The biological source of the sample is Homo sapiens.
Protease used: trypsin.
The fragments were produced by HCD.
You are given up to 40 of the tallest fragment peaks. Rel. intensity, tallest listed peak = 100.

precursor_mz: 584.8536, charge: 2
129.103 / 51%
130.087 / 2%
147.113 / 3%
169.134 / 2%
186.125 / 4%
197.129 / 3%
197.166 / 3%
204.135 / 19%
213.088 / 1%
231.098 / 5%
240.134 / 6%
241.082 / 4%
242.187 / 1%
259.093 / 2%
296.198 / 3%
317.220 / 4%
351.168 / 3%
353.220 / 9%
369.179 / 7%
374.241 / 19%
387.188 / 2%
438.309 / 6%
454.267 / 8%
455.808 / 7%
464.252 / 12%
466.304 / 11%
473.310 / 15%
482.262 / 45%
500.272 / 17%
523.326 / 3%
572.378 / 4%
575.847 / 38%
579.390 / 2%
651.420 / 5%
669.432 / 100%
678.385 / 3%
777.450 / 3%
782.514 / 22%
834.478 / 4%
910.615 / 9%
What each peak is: 147.113 = y(1)+ +K; 204.135 = y(2)+ +G; 317.220 = y(3)+ +I; 374.241 = y(4)+ +G; 473.310 = y(5)+ +V; 572.378 = y(6)+ +V; 669.432 = y(7)+ +P; 782.514 = y(8)+ +L; 910.615 = y(9)+ +K; 455.808 = y(9)++; 259.093 = b(2)+ +EE; 387.188 = b(3)+ +K; 500.272 = b(4)+ +L; 129.103 = y(1)-H2O+; 130.087 = y(1)-NH3+; 186.125 = y(2)-H2O+; 241.082 = b(2)-H2O+; 369.179 = b(3)-H2O+; 482.262 = b(4)-H2O+; 678.385 = b(6)-H2O+; 777.450 = b(7)-H2O+; 834.478 = b(8)-H2O+; 231.098 = a(2)+; 575.847 = prec-H2O++; 169.134 = int PV-CO; 197.129 = int PV; 242.187 = int KL; 296.198 = int PVV; 353.220 = int PVVG; 438.309 = int KLPV; 466.304 = int PVVGI; 523.326 = int PVVGIG
Peptide: EEKLPVVGIGK, secure, 99%
Modified residues: none; Molecular formula: C53H93N13O16; Monoisotopic mass: 1167.6863 Da; Explained intensity: 92%; Protein: tRNA:m(4)X modification enzyme TRM13 homolog (TRMT13, Q9NUP7); Residues: 255-265; Taxon: Homo sapiens; Neutral mass: 1167.693 Da